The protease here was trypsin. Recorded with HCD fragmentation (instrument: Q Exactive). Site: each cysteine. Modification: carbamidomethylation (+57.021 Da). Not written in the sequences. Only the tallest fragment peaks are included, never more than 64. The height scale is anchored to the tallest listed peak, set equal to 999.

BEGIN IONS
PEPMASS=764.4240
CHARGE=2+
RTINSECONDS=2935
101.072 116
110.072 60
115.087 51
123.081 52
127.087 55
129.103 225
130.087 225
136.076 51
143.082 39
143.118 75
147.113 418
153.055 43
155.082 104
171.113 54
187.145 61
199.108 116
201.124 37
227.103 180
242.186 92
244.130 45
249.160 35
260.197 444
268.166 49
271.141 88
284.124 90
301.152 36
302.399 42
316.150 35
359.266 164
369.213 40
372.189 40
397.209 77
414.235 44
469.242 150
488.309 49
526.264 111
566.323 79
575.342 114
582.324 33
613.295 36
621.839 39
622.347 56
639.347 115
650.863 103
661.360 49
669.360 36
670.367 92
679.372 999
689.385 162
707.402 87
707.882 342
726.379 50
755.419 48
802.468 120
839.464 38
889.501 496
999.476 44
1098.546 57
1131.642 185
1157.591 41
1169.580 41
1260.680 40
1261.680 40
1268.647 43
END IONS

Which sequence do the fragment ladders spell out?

From precursor m/z 764.4240 and charge 2+, the neutral mass comes to 1526.833 Da.

y series read C-terminus first; origin at water plus a proton (19.018):
y1 147.113: +128.095 = K
y2 260.197: +113.084 = L/I
y3 359.266: +99.069 = V
y4 488.309: +129.043 = E
y5 575.342: +87.033 = S
y6 689.385: +114.043 = N
y7 802.468: +113.083 = L/I
y8 889.501: +87.033 = S
y(n) 1131.642: +242.141 = possibly E + L/I, or K + N (order not shown)
y(n) 1260.680: +129.038 = E
Step from the final y ion to the whole peptide (MH+): 267.16 = a gap that this step does not resolve

b series from the N-terminal end, starting value H+ (1.007):
b2 171.113: +170.106 = possibly A + V, or G + L/I (order not shown)
b3 268.166: +97.053 = P
b4 397.209: +129.043 = E
b(n) 639.347: +242.138 = possibly E + L/I, or K + N (order not shown)
b(n) 726.379: +87.032 = S
b(n) 839.464: +113.085 = L/I
b(n) 1169.580: +330.116 = a gap that this step does not resolve
b(n) 1268.647: +99.067 = V
Beyond the last b ion, up to the whole peptide (MH+, less water): 241.18 = possibly K + L/I (order not shown)

Partial sequence: (170.106 Da)PE(242.138 Da)SLNSEVLK. Any L could be I.

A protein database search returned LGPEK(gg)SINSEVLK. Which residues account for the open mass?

LG weighs 170.106, for the gap of 170.106.
K(gg) weighs 242.138, for the gap of 242.138.
Whole peptide: calculated 1526.830 Da, measured 1526.833.

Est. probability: 99%
Annotation: internal GP-CO = 127.087 | y1-H2O = 129.103 | y1-NH3 = 130.087 | a2 = 143.118 | y1 = 147.113 | internal GP = 155.082 | b2 = 171.113 | internal PE-CO = 199.108 | internal SI = 201.124 | internal PE = 227.103 | y2-H2O = 242.186 | y2 = 260.197 | b3 = 268.166 | internal GPE = 284.124 | internal SEV = 316.150 | y3 = 359.266 | a4 = 369.213 | internal EK(gg) = 372.189 | b4 = 397.209 | internal PEK(gg) = 469.242 | y4 = 488.309 | internal GPEK(gg) = 526.264 | y9^2 = 566.323 | y5 = 575.342 | y10-H2O^2 = 621.839 | y10-H2O^2 isotope = 622.347 | b5 = 639.347 | internal PEK(gg)SI = 669.360 | y11-H2O^2 = 670.367 | y11^2 = 679.372 | y6 = 689.385 | y12^2 = 707.882 | b6 = 726.379 | p-H2O^2 = 755.419 | y7 = 802.468 | b7 = 839.464 | y8 = 889.501 | y9 = 1131.642 | b10 = 1169.580 | y10 = 1260.680 | y10 isotope = 1261.680 | b11 = 1268.647